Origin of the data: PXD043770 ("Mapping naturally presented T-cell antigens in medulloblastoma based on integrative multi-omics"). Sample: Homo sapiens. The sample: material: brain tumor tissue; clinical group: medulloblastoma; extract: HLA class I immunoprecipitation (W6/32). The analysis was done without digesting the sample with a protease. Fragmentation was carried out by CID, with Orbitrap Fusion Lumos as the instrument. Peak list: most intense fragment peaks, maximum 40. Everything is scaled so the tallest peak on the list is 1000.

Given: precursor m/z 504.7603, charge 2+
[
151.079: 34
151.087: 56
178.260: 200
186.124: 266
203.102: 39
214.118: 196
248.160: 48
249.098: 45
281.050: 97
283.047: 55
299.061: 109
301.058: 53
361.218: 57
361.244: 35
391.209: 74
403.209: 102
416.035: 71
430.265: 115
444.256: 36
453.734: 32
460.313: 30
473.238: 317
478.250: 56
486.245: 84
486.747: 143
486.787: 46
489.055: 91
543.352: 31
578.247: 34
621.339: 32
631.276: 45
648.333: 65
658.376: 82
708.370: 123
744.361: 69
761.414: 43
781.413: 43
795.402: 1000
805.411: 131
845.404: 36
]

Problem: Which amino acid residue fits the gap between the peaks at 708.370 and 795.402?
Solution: Gap: 87.032 | Match: serine (S) | Residue mass: 87.032

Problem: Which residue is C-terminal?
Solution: R = arginine.

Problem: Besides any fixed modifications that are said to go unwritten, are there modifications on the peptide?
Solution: Yes, it is modified: oxidation on M6.

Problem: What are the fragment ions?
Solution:
y3+ +SVR 361.218
y5+ +IM(ox) 621.339
y6+ +S 708.370
y7+ +S 795.402
b2+ +NV 214.118
y4-CH4SO+ 444.256
b6-NH3+ 631.276
a2+ 186.124

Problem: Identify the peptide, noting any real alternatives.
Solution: NVSSIM(ox)SVR
Match confidence: near certain, 99%

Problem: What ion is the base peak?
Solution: The identity of the m/z 795.402 peak is y7+: the last 7 residues (SSIMSVR), charge 1+.

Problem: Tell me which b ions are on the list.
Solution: b2.

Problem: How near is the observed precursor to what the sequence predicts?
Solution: Error in ppm: -0.9 (calculated m/z 504.7608).

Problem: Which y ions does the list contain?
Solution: y3, y5, y6 and y7.